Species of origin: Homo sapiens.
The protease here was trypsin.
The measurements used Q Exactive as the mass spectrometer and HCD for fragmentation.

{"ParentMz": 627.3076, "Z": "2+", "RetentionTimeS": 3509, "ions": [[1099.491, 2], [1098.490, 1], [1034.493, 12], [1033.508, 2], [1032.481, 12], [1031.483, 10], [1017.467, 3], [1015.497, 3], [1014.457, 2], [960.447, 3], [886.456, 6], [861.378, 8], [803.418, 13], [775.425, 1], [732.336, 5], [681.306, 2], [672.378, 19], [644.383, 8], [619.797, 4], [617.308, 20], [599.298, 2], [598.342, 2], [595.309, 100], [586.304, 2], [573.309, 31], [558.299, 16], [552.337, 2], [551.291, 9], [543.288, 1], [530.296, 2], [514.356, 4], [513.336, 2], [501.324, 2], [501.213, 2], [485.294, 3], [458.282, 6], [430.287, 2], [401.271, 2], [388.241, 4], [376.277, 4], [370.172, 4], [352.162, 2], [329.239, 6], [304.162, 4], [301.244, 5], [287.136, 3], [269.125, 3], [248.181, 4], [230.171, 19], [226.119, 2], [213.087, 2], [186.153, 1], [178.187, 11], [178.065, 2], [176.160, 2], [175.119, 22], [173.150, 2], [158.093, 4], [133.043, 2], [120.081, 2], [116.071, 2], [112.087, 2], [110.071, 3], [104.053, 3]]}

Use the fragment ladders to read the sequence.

At charge 2+, a precursor m/z of 627.3076 gives a neutral mass of 1252.601 Da.

y series, C-terminal end first, starting from the mass of water plus a proton (19.018):
y1 175.119: +156.101 = R
y2 304.162: +129.043 = E
y? 681.306: +377.144 = an open gap
Gap between the last y ion and the whole peptide (MH+): 572.30 = an open gap

b ladder, starting at 1.007 for a proton, read from the N-terminus:
b1 329.239: +328.232 = V with the terminal +229.16
b2 458.282: +129.043 = E
b3 573.309: +115.027 = D
b4 672.378: +99.069 = V
b5 803.418: +131.040 = M
Spacing between the final b ion and MH+ minus water: 432.18 = an open gap

b 803.418 plus y 304.162 differs from the neutral mass plus two protons by 147.04 = M(+15.99)

For the matched peptide, (+229.16)-VEDVMM(+15.99)ER, the calculated mass is 1252.599 Da.

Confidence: 0.90
Not ruled out: (+229.16)-VEDVM(+15.99)MER (prob. 0.10)
Identified fragments (best match):
| m/z | ion |
|---|---|
| 175.12 | y1 +R |
| 304.16 | y2 +E |
| 681.31 | y5 +VMM(+15.99) |
| 329.24 | b1 +(+229.16)-V |
| 458.28 | b2 +E |
| 573.31 | b3 +D |
| 672.38 | b4 +V |
| 803.42 | b5 +M |
| 158.09 | y1-NH3 |
| 287.14 | y2-NH3 |
| 617.31 | y5-CH4SO |
| 732.34 | y6-CH4SO |
| 861.38 | y7-CH4SO |
| 886.46 | b6-CH4SO |
| 1015.50 | b7-CH4SO |
| 301.24 | a1 |
| 430.29 | a2 |
| 644.38 | a4 |
| 775.43 | a5 |
| 595.31 | precursor-CH4SO^2 |
| 104.05 | Imm-M |
| 112.09 | Imm-R-NH3 |
| 230.17 | whole tag |